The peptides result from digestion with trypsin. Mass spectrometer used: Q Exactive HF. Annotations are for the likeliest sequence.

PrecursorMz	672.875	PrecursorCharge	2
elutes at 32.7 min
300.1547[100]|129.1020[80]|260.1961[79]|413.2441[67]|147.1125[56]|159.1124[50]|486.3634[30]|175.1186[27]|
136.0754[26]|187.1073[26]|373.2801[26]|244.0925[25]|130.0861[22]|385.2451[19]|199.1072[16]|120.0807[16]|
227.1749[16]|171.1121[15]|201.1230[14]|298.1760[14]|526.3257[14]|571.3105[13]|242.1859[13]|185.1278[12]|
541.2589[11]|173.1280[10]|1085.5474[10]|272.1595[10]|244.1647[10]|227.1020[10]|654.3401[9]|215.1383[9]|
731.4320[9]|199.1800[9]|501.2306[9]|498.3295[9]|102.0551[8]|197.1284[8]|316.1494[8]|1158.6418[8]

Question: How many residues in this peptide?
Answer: A total of 12 residues.

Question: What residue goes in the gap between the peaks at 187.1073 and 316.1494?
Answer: The two peaks differ by 129.0421; this matches glutamate (E), residue mass 129.0426.

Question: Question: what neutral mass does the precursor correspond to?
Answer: Neutral mass: 1343.735 Da; formula: (m/z − 1.00728) × 2.

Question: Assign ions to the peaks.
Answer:
y1 +K: 147.1125
y2 +I: 260.1961
y6: 731.4320
y10: 1158.6418
b2 +SV: 187.1073
b3 +E: 316.1494
b5 +NA: 501.2306
b10: 1085.5474
y1-H2O: 129.1020
y1-NH3: 130.0861
y2-H2O: 242.1859
y10-NH3 2+: 571.3105
a2: 159.1124
immonium E: 102.0551

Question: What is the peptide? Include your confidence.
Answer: SVENAIKVEN[Deamidated]IK (high)

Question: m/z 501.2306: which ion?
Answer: m/z 501.2306 is labelled b5, which refers to the first 5 residues (SVENA), charge 1+.

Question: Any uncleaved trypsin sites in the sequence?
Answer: 1 in total, after K7.